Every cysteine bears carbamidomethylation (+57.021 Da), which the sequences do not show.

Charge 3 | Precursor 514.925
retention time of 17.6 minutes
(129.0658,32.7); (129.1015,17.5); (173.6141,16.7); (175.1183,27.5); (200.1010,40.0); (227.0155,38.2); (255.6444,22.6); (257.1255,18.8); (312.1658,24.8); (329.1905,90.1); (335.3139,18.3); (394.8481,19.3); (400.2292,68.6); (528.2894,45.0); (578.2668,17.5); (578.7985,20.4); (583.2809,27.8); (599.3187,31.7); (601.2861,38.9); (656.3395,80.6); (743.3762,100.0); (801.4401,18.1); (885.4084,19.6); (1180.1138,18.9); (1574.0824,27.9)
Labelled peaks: 175.1183: y1 +R, 329.1905: y3 +PG, 400.2292: y4 +A, 528.2894: y5 +Q, 599.3187: y6 +A, 656.3395: y7 +G, 743.3762: y8 +S, 257.1255: b2 +QQ, 601.2861: b6, 312.1658: y3-NH3, 583.2809: b6-H2O, 129.0658: internal GA, 200.1010: internal AQ
Shortlist:
1) QQGTSVAQSGAQAPGR (firm, 99%)
PTMs: none | Matched intensity: 71% | Bonds covered: 9 of 15 | Species: Homo sapiens | Observed mass: 1541.753 Da | Residues whose order the peaks leave open: G3-V6, A7-Q8, P14-G15

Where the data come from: Sample source (organism): Homo sapiens. The sample: treatment: bait: KAT6A-TIF2 fusion. Protease for the digest: trypsin. The fragmentation method was HCD, and the measurements were made on Orbitrap Exploris 480.